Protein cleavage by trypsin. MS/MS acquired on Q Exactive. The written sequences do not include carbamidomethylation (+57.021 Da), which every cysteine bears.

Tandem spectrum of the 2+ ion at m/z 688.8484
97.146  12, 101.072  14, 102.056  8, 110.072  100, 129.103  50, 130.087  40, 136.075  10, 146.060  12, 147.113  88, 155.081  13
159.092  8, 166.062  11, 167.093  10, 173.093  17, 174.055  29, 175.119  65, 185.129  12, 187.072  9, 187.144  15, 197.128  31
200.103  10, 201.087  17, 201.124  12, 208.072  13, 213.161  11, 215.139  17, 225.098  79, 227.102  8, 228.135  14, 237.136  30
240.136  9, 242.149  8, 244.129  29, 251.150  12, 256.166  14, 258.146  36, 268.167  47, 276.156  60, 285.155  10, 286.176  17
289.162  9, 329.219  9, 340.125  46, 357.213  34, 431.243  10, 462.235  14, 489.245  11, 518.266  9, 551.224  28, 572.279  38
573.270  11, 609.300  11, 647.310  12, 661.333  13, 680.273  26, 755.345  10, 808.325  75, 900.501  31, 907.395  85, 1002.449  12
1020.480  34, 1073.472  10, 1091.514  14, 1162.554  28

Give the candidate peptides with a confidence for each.
LTAALVQETCDR 0.99

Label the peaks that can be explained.
907.395 y7, 808.325 y6, 175.119 y1, 268.167 b3-H2O, 357.213 b4, 1020.480 y8, 197.128 b2-H2O, 244.129 TAA internal, 1162.554 y10, 551.224 y4, 680.273 y5, 286.176 b3, 215.139 b2, 187.144 a2, 1091.514 y9, 101.072 immonium Q, 256.166 AAL internal, 573.270 y10-NH3++, 329.219 a4, 102.056 immonium E

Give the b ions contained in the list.
b2, b3 and b4.

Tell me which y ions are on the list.
y1, y4, y5, y6, y7, y8, y9 and y10.

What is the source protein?
Helix-turn-helix-domain containing protein, AraC type (Pden_4528, A1BAP8), residues 225 to 236.